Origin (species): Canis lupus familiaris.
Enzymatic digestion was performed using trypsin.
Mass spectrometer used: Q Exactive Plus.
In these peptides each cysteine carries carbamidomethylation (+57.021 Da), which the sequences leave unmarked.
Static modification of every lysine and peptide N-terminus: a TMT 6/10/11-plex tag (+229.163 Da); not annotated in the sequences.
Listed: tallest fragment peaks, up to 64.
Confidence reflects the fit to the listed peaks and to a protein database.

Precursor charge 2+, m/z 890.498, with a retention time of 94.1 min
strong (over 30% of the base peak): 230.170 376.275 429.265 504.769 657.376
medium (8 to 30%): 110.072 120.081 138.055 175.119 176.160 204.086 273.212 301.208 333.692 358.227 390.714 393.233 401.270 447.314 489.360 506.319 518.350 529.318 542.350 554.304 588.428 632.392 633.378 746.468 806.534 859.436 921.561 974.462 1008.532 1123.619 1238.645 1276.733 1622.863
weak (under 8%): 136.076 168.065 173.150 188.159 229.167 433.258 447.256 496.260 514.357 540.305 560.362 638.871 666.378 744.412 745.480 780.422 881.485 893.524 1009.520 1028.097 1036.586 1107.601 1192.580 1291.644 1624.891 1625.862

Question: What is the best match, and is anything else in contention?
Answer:
1. AGALN[+0.9840]SN[+0.9840]DAFVLK | 99%

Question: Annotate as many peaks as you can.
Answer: 120.081: immonium F; 230.170: tag ion; 273.212: a1; 301.208: b1; 358.227: b2; 376.275: y1; 401.270: a3; 429.265: b3; 489.360: y2; 514.357: a4; 542.350: b4; 588.428: y3; 657.376: b5; 744.412: b6; 806.534: y5; 859.436: b7; 881.485: precursor-H2O(2+); 921.561: y6; 974.462: b8; 1036.586: y7; 1123.619: y8; 1238.645: y9; 1291.644: b11

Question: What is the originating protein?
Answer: Gelsolin (GSN, Q3SX14, Bos taurus), residues 534 to 546 (other genes whose proteins hold it: 1).

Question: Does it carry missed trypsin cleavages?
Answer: No missed sites.

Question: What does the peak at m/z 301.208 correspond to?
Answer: m/z 301.208 corresponds to b1, i.e. the first residue (A), charge 1+.